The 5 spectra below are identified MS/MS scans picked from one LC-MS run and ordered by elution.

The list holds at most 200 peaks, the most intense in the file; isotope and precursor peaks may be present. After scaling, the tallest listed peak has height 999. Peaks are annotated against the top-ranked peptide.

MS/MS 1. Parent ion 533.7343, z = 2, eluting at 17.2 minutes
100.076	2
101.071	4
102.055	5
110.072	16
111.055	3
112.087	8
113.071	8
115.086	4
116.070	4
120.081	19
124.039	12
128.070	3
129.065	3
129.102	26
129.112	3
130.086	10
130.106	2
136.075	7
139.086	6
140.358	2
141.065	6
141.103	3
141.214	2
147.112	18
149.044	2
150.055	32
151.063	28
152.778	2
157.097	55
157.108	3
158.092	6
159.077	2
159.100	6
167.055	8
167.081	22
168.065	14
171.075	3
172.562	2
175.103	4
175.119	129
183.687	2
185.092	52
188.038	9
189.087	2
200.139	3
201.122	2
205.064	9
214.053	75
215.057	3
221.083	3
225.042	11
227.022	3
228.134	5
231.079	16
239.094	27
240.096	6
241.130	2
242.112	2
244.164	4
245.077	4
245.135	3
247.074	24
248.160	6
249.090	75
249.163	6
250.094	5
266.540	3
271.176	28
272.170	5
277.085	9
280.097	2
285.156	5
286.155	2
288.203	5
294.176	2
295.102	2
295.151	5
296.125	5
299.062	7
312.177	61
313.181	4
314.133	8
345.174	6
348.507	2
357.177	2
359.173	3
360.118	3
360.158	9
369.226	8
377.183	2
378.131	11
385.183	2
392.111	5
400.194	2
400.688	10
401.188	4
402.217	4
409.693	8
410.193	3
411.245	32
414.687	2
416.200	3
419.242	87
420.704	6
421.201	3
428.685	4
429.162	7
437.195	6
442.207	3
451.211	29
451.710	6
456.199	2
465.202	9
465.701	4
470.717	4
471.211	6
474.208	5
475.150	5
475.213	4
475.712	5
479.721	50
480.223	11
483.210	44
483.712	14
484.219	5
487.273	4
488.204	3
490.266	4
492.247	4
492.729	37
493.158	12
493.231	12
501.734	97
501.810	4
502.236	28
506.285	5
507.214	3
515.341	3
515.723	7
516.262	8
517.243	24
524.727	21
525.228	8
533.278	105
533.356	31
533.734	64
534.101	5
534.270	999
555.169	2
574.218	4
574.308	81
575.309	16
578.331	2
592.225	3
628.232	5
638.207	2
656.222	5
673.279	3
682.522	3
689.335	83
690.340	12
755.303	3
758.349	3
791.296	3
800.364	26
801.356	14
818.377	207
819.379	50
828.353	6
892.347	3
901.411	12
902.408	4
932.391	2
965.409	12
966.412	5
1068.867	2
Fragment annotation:
102.055  imm(E)
110.072  imm(H)
112.087  imm(R-NH3)
129.112  imm(R)
136.075  imm(Y)
157.108  y1-H2O
158.092  y1-NH3
175.119  y1
185.092  b2-CH4SO
231.079  b2-H2O
245.077  int(ED)
249.090  b2
250.094  b2 M+1
277.085  int(M[Oxidation]E)
295.151  y2-NH3
312.177  y2
313.181  y2 M+1
314.133  b3-CH4SO
345.174  y5++
360.118  b3-H2O
378.131  b3
392.111  int(M[Oxidation]ED)
400.194  int(YVH)
400.688  y6-H2O++
401.188  y6-H2O++ M+1
409.693  y6++
410.193  y6++ M+1
411.245  y3
429.162  b4-CH4SO
451.211  y7-CH4SO++
451.710  y7-CH4SO++ M+1
474.208  y7-H2O++
475.150  b4-H2O
483.210  y7++
483.712  y7++ M+1
493.158  b4
501.734  parent-CH4SO++
502.236  parent-CH4SO++ M+1
524.727  parent-H2O++
525.228  parent-H2O++ M+1
533.734  parent++
574.308  y4
575.309  y4 M+1
592.225  b5-CH4SO
638.207  b5-H2O
656.222  b5
689.335  y5
690.340  y5 M+1
800.364  y6-H2O
801.356  y6-NH3
818.377  y6
819.379  y6 M+1
828.353  b7-CH4SO
892.347  b7
901.411  y7-CH4SO
902.408  y7-CH4SO M+1
965.409  y7
966.412  y7 M+1
Likeliest peptide: TM[Oxidation]EDYVHR - 99%
Modified residues: oxidation on M2
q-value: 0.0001

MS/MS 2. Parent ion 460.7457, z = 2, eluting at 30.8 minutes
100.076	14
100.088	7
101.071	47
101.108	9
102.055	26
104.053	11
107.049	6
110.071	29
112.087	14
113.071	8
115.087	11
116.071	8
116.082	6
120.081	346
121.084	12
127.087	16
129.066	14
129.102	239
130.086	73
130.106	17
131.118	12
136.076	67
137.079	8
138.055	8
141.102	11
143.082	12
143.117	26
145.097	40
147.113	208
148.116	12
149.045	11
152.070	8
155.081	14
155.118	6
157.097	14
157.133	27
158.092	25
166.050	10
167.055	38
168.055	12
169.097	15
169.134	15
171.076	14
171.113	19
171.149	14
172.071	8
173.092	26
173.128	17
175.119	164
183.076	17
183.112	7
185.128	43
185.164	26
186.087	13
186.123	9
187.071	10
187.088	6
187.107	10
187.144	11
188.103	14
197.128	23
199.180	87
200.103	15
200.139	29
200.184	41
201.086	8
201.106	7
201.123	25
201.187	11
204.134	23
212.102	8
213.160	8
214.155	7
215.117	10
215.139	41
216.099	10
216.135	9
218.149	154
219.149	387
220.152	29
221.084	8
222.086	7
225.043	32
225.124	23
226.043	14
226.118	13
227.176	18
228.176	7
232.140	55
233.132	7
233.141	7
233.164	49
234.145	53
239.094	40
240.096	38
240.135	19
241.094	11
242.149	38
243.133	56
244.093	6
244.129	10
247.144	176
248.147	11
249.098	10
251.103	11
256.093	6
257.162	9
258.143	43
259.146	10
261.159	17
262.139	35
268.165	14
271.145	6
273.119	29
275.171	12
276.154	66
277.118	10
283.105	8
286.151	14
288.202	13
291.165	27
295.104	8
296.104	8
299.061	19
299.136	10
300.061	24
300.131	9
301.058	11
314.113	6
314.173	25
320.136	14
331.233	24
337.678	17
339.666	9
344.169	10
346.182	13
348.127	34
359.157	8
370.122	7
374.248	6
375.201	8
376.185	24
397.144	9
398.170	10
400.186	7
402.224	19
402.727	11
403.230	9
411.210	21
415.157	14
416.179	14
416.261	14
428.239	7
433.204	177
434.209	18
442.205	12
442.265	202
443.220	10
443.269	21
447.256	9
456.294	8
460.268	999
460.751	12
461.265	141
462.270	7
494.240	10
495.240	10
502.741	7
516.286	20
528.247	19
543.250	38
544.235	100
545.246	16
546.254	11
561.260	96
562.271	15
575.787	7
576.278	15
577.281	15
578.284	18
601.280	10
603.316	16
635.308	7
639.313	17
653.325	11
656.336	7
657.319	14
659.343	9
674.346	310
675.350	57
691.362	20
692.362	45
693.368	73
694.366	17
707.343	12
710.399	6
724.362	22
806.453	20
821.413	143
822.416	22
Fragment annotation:
101.071  imm(Q)
101.108  imm(K)
120.081  imm(F)
121.084  imm(F) M+1
129.102  y1-H2O
130.086  y1-NH3
130.106  y1-H2O M+1
147.113  y1
148.116  y1 M+1
158.092  int(QG-CO)
172.071  int(GN)
186.087  int(QG)
214.155  int(LQ-CO)
219.149  a2
220.152  a2 M+1
233.164  int(FL-CO)
242.149  int(LQ)
244.129  y2-H2O
247.144  b2
248.147  b2 M+1
261.159  int(FL)
262.139  y2
300.131  int(QGN)
337.678  y6++
359.157  y3-NH3
376.185  y3
411.210  y7++
415.157  int(QGND)
416.179  y4-NH3
433.204  y4
434.209  y4 M+1
543.250  y5-H2O
544.235  y5-NH3
561.260  y5
656.336  y6-H2O
657.319  y6-NH3
674.346  y6
675.350  y6 M+1
821.413  y7
822.416  y7 M+1
Likeliest peptide: VFLQGNDK - 99%
Modified residues: none
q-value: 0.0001
Protein match: CRAL-TRIO domain-containing protein (AXG93_3309s1280, A0A176W5Q4)
Protein's organism: Marchantia polymorpha

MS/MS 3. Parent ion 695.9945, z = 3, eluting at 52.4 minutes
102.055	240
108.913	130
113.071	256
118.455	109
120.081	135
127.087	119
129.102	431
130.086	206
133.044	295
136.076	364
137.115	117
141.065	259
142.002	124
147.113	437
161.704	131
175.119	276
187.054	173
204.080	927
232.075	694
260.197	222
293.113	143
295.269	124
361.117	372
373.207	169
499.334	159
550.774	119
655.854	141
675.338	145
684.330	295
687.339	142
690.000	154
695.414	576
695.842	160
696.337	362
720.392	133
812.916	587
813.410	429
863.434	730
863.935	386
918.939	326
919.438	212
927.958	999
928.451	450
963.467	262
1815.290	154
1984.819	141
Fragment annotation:
102.055  imm(E)
129.102  y1-H2O
130.086  y1-NH3
133.044  a1
136.076  imm(Y)
147.113  y1
204.080  a2
232.075  b2
260.197  y2
361.117  b3
655.854  y11++
690.000  parent-H2O+++
812.916  y14++
813.410  y14++ M+1
863.434  y15++
863.935  y15++ M+1
927.958  y16++
928.451  y16++ M+1
963.467  y17++
Likeliest peptide: C[Carbamidomethyl]AETGEQSVDRETVYTLK - 90%
Modified residues: carbamidomethylation on C1
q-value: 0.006

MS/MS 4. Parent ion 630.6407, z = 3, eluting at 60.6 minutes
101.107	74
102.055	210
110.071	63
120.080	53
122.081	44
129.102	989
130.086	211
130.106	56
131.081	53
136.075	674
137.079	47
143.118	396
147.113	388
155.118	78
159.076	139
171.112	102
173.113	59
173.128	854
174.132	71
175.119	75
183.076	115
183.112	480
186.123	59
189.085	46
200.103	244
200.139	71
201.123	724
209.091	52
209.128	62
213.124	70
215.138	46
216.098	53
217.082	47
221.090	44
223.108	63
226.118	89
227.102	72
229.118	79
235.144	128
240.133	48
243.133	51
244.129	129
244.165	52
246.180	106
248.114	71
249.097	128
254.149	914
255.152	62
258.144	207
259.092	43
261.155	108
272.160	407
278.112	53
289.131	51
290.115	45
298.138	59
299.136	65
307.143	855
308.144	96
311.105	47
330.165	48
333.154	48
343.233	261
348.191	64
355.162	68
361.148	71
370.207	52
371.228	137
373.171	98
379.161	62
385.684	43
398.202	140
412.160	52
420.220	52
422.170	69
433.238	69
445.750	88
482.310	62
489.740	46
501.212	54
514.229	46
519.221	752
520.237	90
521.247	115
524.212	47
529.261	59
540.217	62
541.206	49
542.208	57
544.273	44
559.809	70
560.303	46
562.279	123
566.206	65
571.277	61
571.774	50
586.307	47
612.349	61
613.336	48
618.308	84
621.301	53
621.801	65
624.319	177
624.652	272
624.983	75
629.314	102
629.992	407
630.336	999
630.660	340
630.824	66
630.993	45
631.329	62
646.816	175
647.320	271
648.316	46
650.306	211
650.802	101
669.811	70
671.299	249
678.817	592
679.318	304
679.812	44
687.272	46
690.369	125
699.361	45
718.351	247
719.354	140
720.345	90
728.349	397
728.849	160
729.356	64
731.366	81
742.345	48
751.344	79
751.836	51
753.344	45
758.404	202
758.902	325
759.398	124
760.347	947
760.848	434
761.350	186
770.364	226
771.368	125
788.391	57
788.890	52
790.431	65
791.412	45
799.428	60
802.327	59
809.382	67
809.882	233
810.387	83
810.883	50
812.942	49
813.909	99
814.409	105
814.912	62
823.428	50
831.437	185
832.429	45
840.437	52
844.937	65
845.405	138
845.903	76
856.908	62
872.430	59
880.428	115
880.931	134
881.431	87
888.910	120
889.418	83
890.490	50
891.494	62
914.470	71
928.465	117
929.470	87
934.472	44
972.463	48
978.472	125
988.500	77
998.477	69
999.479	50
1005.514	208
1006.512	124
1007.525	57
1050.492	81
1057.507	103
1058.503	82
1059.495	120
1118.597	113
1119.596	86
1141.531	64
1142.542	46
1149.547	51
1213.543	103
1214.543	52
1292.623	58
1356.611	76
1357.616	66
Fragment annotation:
101.107  imm(K)
129.102  y1-H2O
130.086  y1-NH3
130.106  y1-H2O M+1
131.081  int(SA-CO)
136.075  imm(Y)
137.079  imm(Y) M+1
143.118  int(AV-CO)
147.113  y1
159.076  int(SA)
171.112  int(AV)
173.128  a2
174.132  a2 M+1
183.112  b2-H2O
200.139  int(AK)
201.123  b2
216.098  int(GGT)
221.090  int(YG)
240.133  int(SAV-H2O)
244.165  a3
254.149  b3-H2O
255.152  b3-H2O M+1
258.144  int(SAV)
272.160  b3
278.112  int(YGG)
289.131  y2-H2O
290.115  y2-NH3
307.143  y2
308.144  y2 M+1
311.105  int(YM[Oxidation])
343.233  a4
371.228  b4
379.161  int(YGGT)
422.170  y3
489.740  y8++
501.212  y4-H2O
519.221  y4
571.277  y9++
571.774  y9++ M+1
618.308  y11-CH4SO++
621.801  y10++
646.816  y12-CH4SO++
647.320  y5
650.306  y11++
650.802  y11++ M+1
669.811  y12-H2O++
678.817  y12++
679.318  y12++ M+1
718.351  y6
719.354  y6 M+1
728.349  y13-CH4SO++
728.849  y13-CH4SO++ M+1
729.356  y13-CH4SO++ M+2
731.366  b8-H2O
751.344  y13-H2O++
751.836  y13-NH3++
760.347  y13++
760.848  y13++ M+1
761.350  y13++ M+2
809.882  y14++
810.387  y14++ M+1
810.883  y14++ M+2
831.437  y7
845.405  y15++
845.903  y15++ M+1
888.910  y16++
889.418  y16++ M+1
914.470  y8-CH4SO
978.472  y8
1141.531  y9
1142.542  y9 M+1
1292.623  y12-CH4SO
Likeliest peptide: LSAVYGGTYM[Oxidation]LAKPDC[Carbamidomethyl]K - 99%
Modified residues: oxidation on M10 and carbamidomethylation on C16
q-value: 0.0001
Protein match: Guanosine nucleotide diphosphate dissociation inhibitor (AXG93_4620s1770, A0A176VYM0)
Protein's organism: Marchantia polymorpha

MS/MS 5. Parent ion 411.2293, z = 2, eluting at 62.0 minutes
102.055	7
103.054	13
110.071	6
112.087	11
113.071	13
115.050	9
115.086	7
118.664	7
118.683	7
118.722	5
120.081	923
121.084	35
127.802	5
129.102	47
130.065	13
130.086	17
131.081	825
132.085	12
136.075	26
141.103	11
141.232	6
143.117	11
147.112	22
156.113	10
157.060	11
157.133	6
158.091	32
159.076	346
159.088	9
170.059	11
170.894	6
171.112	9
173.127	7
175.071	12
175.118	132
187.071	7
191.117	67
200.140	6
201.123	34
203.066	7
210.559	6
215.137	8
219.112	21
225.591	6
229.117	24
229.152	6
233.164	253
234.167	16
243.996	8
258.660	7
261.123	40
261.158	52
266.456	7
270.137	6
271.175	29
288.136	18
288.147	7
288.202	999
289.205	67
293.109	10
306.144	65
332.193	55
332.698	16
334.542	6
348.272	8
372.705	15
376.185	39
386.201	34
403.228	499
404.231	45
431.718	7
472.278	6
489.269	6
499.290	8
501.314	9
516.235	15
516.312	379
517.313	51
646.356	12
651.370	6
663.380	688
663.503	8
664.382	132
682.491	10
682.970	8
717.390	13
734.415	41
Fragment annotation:
112.087  imm(R-NH3)
120.081  imm(F)
121.084  imm(F) M+1
131.081  a2
132.085  a2 M+1
158.091  y1-NH3
159.076  b2
175.118  y1
191.117  int(AF-CO)
201.123  int(ID-CO)
219.112  int(AF)
229.117  int(ID)
233.164  int(FI-CO)
234.167  int(FI-CO) M+1
258.660  y4++
261.158  int(FI)
271.175  y2-NH3
288.136  b3-H2O
288.202  y2
289.205  y2 M+1
306.144  b3
332.193  y5++
332.698  y5++ M+1
376.185  int(FID)
386.201  y3-NH3
403.228  y3
404.231  y3 M+1
489.269  int(FIDL)
499.290  y4-NH3
516.312  y4
517.313  y4 M+1
646.356  y5-NH3
663.380  y5
664.382  y5 M+1
717.390  y6-NH3
734.415  y6
Likeliest peptide: SAFIDLR - 99%
Modified residues: none
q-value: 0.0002

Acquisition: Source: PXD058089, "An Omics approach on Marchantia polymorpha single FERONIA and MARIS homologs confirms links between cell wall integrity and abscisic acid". The specimen is from Marchantia polymorpha. The sample: run type: fraction series; material: thallus with rhizoids; pooled conditions: Tak-1, Tak-2, Mpfer-1, Mpmri-1; extract: strong cation exchange fractionation; fraction: SCX fraction 7. Digestion enzyme: trypsin. Fragmentation: HCD; instrument: Q Exactive Plus.